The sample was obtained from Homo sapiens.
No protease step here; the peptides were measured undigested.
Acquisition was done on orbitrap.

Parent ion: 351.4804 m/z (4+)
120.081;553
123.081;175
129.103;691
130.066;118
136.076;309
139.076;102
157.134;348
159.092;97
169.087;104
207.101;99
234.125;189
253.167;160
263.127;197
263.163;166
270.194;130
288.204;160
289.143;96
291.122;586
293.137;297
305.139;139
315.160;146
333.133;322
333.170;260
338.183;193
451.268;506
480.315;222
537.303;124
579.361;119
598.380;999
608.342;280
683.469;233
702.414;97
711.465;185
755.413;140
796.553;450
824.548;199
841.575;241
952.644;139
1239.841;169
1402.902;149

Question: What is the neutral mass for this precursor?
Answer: Neutral mass = 4 × (m/z − 1.00728) = 1401.892 Da.

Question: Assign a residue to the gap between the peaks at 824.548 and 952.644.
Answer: The observed gap, 128.096, agrees with the residue mass of lysine (K), 128.095.

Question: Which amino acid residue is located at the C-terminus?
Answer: Tyrosine [Y].

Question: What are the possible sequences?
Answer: RLATRLLKLRY
Conf.: 99%

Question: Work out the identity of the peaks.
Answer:
338.183: y2
451.268: y3
579.361: y4
270.194: b2
598.380: b5
711.465: b6
824.548: b7
952.644: b8
253.167: b2-NH3
683.469: a6
796.553: a7
1402.902: precursor
136.076: imm(Y)

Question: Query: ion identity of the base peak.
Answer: What appears at m/z 598.380 is b5, namely the first 5 residues (RLATR), charge 1+.